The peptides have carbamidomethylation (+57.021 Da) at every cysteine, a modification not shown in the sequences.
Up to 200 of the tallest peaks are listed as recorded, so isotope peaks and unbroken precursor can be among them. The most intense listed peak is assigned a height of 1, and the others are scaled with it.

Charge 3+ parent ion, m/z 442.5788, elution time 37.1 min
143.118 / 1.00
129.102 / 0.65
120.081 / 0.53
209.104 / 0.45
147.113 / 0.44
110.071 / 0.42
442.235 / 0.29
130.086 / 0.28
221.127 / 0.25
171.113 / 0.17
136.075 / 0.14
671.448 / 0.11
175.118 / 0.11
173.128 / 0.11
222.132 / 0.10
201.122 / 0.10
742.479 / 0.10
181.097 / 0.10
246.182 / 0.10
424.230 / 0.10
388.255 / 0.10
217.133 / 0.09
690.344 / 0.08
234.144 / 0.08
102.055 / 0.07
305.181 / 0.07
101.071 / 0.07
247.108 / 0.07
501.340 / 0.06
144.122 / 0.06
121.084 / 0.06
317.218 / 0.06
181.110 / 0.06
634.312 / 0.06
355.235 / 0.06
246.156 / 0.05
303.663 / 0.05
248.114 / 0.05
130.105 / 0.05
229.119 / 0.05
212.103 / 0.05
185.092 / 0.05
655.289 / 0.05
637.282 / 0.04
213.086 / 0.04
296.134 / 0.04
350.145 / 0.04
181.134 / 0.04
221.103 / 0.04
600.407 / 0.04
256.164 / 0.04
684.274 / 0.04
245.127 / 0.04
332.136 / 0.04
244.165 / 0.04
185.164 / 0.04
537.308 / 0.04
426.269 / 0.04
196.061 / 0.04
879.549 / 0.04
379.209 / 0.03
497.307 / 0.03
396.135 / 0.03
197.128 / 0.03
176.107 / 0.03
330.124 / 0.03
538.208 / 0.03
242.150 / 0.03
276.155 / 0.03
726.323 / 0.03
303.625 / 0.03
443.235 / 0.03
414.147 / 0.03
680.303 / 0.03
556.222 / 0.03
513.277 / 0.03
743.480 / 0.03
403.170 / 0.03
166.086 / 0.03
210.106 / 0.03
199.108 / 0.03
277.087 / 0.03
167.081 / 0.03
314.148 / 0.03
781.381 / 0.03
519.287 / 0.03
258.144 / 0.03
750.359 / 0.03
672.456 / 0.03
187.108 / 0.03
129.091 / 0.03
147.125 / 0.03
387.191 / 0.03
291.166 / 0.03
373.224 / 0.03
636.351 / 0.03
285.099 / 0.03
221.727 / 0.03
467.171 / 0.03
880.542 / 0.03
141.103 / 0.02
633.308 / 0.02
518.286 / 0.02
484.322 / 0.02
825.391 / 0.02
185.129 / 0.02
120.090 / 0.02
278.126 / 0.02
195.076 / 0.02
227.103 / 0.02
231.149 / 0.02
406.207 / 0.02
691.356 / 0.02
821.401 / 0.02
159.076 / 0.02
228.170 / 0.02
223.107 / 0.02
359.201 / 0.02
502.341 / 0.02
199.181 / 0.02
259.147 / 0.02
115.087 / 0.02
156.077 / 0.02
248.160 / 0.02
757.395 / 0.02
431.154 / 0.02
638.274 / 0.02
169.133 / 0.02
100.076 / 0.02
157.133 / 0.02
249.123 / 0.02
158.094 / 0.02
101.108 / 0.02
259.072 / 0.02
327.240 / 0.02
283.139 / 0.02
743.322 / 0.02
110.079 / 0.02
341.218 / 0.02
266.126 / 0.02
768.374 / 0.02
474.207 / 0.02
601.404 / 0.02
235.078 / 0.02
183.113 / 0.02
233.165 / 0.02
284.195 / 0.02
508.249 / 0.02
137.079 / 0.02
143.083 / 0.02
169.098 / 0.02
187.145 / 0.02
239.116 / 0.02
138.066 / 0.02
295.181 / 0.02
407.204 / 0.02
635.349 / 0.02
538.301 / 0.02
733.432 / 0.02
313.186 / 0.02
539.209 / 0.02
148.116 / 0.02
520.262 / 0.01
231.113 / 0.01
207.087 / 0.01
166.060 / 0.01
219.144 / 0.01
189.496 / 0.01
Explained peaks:
147.113	y(1) +K
246.182	y(2) +V
317.218	y(3) +A
388.255	y(4) +A
501.340	y(5) +I
600.407	y(6) +V
671.448	y(7) +A
742.479	y(8) +A
171.113	b(2) +AV
655.289	b(6)
726.323	b(7) +A
825.391	b(8) +V
129.102	y(1)-H2O
130.086	y(1)-NH3
228.170	y(2)-H2O
637.282	b(6)-H2O
143.118	a(2)
242.150	int AAV
256.164	int IAA
284.195	int AVI
355.235	int AAVI
379.209	int HAAV
396.135	int EM[Oxidation]H-H2O
414.147	int EM[Oxidation]H
101.108	imm(K)
102.055	imm(E)
110.071	imm(H)
130.105	y(1)-H2O M+1
144.122	a(2) M+1
148.116	y(1) M+1
502.341	y(5) M+1
672.456	y(7) M+1
743.480	y(8) M+1
Possible identities:
#1 AVEM[Oxidation]HAAVIAAVK, probability 99%
Elemental formula: C58H100N16O17S
Intensity explained: 42%
Bonds covered: 9 of 12
Species: Homo sapiens

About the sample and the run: Organisms in this study: Caenorhabditis elegans and Homo sapiens. Protein digestion was performed with trypsin. The instrument was Q Exactive HF, and the fragmentation method was HCD.